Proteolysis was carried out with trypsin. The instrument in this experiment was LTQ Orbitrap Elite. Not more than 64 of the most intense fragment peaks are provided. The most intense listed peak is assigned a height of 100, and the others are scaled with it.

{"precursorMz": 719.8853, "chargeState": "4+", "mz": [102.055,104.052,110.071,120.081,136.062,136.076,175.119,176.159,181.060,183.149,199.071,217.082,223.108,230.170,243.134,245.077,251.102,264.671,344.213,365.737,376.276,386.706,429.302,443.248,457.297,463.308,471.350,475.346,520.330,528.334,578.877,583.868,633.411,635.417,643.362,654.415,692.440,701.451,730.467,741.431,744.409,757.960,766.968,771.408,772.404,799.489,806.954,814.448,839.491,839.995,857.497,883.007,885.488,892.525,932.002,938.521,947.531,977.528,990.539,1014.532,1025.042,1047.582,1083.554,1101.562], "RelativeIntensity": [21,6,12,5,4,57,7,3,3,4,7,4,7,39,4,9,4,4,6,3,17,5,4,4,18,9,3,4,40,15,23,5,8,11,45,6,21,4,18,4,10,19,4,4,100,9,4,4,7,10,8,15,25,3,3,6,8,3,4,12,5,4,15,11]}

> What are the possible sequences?
[TMT6plex]-NLADEIESYMNLK[TMT6plex]S[Phospho]PLGSK[TMT6plex]
Conf.: very high

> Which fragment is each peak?
772.40  b5
136.08  immonium Y
643.36  b4
520.33  y3
230.17  cleaved tag
885.49  b6
578.88  y7-H3PO4++
102.06  immonium E
692.44  y9-H3PO4++
757.96  y10-H3PO4++
457.30  b2
730.47  y5
376.28  y1
1083.55  b8-H2O
528.33  b3
883.01  y12-H3PO4++
1014.53  b7
1101.56  b8
635.42  y8-H3PO4++
840.00  y11-H3PO4++ isotope
744.41  a5
463.31  y2
245.08  DE internal
799.49  y6-H3PO4
947.53  y13-H3PO4++
857.50  a6
633.41  y4
199.07  ES-H2O internal
839.49  y11-H3PO4++
223.11  SY-CO internal
344.21  b1
104.05  immonium M
1025.04  b14-H3PO4++
217.08  ES internal
429.30  a2
806.95  y10++
243.13  EI internal
741.43  y9++
990.54  b13++
251.10  SY internal
365.74  y5++
932.00  y12++
471.35  LK[TMT6plex] internal

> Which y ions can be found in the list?
y1, y2, y3, y4, y5, y9, y10 and y12.

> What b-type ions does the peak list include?
b1, b2, b3, b4, b5, b6, b7, b8 and b13.

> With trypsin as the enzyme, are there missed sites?
1, after K13.

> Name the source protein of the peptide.
DENN domain containing 4C (Dennd4c, A0ABK0L1E9), residues 1278 to 1296 (not unique: other genes encoding it, 1).